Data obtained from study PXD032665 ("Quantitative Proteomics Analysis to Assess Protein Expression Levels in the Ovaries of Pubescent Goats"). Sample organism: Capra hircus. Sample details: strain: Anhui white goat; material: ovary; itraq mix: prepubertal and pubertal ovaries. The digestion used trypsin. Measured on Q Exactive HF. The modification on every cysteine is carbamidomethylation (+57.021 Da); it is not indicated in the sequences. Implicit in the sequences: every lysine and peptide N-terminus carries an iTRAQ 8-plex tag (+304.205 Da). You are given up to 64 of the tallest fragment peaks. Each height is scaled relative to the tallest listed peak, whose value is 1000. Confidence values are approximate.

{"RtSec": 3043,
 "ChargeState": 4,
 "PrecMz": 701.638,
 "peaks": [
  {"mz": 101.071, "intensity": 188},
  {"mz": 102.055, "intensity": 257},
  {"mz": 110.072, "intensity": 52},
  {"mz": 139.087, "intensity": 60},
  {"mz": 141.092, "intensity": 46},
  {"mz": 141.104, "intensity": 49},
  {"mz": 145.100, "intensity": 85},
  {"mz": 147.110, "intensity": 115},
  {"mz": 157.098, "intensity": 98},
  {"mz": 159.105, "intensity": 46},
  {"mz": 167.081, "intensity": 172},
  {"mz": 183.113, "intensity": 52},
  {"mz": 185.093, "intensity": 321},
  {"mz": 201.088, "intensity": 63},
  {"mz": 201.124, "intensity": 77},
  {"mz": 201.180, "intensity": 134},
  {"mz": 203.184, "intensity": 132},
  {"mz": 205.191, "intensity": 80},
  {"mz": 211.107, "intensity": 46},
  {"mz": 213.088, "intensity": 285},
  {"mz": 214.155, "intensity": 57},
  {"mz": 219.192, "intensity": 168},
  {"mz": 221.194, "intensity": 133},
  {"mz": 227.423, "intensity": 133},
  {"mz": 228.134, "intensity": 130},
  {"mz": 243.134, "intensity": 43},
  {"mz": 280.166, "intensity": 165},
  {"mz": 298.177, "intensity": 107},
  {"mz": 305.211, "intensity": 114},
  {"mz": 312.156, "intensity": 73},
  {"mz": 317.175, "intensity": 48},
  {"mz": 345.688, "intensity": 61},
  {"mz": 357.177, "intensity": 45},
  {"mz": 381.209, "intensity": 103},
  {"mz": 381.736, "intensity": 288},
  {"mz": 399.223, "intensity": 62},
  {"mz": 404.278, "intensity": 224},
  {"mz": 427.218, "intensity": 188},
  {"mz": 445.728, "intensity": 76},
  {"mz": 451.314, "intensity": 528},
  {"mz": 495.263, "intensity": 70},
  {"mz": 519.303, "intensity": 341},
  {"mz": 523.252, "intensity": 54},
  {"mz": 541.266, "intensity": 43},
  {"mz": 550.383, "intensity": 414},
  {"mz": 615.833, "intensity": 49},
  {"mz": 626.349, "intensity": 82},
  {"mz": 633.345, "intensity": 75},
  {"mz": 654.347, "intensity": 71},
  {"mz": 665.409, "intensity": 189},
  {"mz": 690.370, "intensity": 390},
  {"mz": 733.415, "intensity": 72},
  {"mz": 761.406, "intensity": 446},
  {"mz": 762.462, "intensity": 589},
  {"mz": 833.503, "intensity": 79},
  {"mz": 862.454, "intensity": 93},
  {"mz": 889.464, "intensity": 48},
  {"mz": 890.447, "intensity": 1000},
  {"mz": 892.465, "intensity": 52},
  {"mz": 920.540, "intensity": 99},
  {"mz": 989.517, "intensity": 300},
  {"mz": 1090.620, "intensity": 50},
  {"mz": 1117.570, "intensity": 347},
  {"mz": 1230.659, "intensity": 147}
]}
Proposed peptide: VDGGGAEVQLPSLEGGLSAPDVK
ID confidence: 99%
PTMs: only the fixed ones
Theoretical neutral mass: 2802.5225 Da
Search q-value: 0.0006
Protein match: AHNAK nucleoprotein (AHNAK, A0A452EQJ4)
What each peak is: 451.314: y1; 550.383: y2; 665.409: y3; 762.462: y4; 381.736: y4++; 833.503: y5; 920.540: y6; 1090.620: y8; 404.278: b1; 519.303: b2; 633.345: b4; 690.370: b5; 761.406: b6; 890.447: b7; 989.517: b8; 1117.570: b9; 1230.659: b10; 733.415: a6; 862.454: a7; 157.098: int PS-CO; 167.081: int PS-H2O; 183.113: int SL-H2O; 185.093: int PS; 201.088: int AE; 201.124: int SL; 213.088: int PD; 228.134: int VQ; 243.134: int LE; 280.166: int LPS-H2O; 298.177: int LPS; 312.156: int PDV; 357.177: int EVQ; 427.218: int PSLE; 101.071: Imm-Q; 102.055: Imm-E; 305.211: intact tag